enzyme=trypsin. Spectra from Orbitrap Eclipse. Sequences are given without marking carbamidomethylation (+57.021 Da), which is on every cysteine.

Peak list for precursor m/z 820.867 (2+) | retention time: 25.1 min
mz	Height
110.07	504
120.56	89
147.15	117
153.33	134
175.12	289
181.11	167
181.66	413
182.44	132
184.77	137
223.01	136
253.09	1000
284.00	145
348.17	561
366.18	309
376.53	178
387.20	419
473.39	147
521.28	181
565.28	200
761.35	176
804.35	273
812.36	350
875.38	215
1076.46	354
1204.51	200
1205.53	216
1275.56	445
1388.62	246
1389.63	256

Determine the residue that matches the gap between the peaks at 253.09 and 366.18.
The difference is 113.09, which corresponds to leucine or isoleucine (L/I), residue mass 113.08.

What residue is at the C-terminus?
Arginine [R].

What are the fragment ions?
175.12 y1 +R, 387.20 y3 +PD, 761.35 y7, 875.38 y8 +N, 1076.46 y10 +NS, 1204.51 y11 +Q, 1275.56 y12 +A, 1388.62 y13 +L, 253.09 b2 +HD, 366.18 b3 +L, 565.28 b5 +AQ, 348.17 b3-H2O, 812.36 precursor-NH3++, 110.07 H immonium, 1389.63 y13 iso1

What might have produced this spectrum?
HDLAQNSNSASEPDR
P(correct): 99%

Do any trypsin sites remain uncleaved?
None were missed.

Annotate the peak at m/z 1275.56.
m/z 1275.56 represents y12, namely the last 12 residues (AQNSNSASEPDR), charge 1+.

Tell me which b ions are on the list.
b2, b3 and b5.

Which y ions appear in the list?
y1, y3, y7, y8, y10, y11, y12 and y13.